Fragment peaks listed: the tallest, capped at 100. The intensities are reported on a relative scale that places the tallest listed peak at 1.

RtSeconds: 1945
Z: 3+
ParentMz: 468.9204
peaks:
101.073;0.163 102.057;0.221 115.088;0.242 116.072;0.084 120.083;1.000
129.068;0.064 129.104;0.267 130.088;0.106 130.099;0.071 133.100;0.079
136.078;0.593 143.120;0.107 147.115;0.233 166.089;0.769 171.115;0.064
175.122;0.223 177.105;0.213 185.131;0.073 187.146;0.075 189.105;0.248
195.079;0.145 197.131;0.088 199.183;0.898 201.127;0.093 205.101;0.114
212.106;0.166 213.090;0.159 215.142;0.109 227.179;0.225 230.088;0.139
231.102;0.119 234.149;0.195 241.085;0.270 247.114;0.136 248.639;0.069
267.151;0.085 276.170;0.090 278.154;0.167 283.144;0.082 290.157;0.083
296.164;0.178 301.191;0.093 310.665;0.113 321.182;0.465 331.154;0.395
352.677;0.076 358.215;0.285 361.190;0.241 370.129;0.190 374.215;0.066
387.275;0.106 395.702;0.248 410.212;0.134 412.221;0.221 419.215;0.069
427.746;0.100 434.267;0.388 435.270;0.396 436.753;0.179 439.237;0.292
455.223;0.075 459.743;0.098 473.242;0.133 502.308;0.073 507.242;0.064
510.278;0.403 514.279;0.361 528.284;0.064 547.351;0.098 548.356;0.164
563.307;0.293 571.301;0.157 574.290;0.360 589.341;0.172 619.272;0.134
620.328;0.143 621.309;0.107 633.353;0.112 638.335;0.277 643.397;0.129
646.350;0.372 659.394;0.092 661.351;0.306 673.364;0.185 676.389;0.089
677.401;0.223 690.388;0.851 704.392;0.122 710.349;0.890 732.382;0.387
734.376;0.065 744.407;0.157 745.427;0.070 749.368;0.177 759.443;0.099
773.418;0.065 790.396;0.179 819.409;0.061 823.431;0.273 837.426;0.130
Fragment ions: 147.115 = y1 +K, 301.191 = y3 +PG, 358.215 = y4 +G, 473.242 = y5 +D, 574.290 = y6 +T, 673.364 = y7 +V, 514.279 = b5, 661.351 = b6 +F, 732.382 = b7 +A, 129.104 = y1-H2O, 130.088 = y1-NH3, 248.639 = b5-H2O++, 621.309 = b13-NH3++, 633.353 = a6, 704.392 = a7, 101.073 = Q immonium, 120.083 = F immonium
Top hit: RAQTGFAVTDGPGK - 0.99
Mods: none; Formula: C60H97N19O20; Mass error: +16.8 ppm; Bond coverage: 8 of 13; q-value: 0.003; Precursor neutral mass: 1403.739 Da; Order not shown by the fragments: R1-G5, P12-G13

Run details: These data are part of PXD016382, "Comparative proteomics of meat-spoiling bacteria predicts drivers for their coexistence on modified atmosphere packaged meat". Recorded for this sample: material: bacterial cells; medium: meat simulation medium; time: exponential growth phase. Proteolysis was carried out with trypsin. Which instrument and fragmentation? Q Exactive HF-X and HCD.